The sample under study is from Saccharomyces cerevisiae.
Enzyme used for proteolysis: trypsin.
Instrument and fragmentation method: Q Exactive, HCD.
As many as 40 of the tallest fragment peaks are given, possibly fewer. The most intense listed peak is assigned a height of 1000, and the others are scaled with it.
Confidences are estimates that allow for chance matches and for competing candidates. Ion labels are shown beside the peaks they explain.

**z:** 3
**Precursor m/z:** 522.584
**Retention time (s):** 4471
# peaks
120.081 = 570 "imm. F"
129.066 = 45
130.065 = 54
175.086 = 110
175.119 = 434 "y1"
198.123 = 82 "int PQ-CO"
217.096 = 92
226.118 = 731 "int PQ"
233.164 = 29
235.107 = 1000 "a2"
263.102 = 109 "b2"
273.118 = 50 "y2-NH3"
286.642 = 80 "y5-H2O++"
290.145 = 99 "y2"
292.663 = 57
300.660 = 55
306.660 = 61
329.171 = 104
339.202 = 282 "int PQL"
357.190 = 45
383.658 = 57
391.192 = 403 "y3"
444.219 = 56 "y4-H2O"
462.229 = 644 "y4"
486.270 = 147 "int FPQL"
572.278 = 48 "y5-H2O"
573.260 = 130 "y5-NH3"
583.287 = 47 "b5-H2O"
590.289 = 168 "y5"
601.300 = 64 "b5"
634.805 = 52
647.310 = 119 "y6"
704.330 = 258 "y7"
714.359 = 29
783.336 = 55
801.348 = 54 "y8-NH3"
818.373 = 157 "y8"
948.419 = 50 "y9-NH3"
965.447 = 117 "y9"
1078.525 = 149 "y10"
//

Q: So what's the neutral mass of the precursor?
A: Taking the proton mass 1.00728 off the m/z and then multiplying by 3 gives 1564.730 Da.

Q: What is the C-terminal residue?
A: The residue is arginine (R).

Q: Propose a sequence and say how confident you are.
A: DFPQLFNGGQATDR
Estimated probability: 99%
Other contenders: none found